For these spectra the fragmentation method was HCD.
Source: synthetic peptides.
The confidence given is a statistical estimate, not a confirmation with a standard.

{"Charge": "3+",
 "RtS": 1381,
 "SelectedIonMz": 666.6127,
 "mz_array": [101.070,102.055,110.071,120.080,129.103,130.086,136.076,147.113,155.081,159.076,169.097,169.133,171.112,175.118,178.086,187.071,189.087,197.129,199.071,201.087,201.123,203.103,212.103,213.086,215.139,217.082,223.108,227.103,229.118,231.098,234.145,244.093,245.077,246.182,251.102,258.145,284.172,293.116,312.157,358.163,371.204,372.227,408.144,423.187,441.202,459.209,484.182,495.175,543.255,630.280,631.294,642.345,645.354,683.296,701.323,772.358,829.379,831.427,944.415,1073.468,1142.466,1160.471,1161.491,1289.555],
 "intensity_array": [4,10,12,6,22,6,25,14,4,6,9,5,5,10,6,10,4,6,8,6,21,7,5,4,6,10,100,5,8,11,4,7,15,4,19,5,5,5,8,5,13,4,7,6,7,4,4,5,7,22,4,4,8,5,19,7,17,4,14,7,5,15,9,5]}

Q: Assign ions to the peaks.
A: y1 at 147.113; y2 at 284.172; y3 at 371.204; y5 at 543.255; y6 at 630.280; y7 at 701.323; y8 at 772.358; y9 at 829.379; y10 at 944.415; y11 at 1073.468; y12 at 1160.471; b2 at 251.102; b4 at 495.175; y1-18 at 129.103; y1-17 at 130.086; y12-18 at 1142.466; a2 at 223.108; AS internal at 159.076; ES-28 internal at 189.087; LT-18 internal at 197.129; ES-18 internal at 199.071; DL-28 internal at 201.123; TE-28 internal at 203.103; TE-18 internal at 213.086; LT internal at 215.139; ES internal at 217.082; DL internal at 229.118; TE internal at 231.098; DGA internal at 244.093; ED internal at 245.077; YE internal at 293.116; EDL internal at 358.163; EDLT internal at 459.209; imm E at 102.055; imm H at 110.071; imm Y at 136.076

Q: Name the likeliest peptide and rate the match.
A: SYEDLTESEDGAASGDSHK
Confidence: secure
Next best: none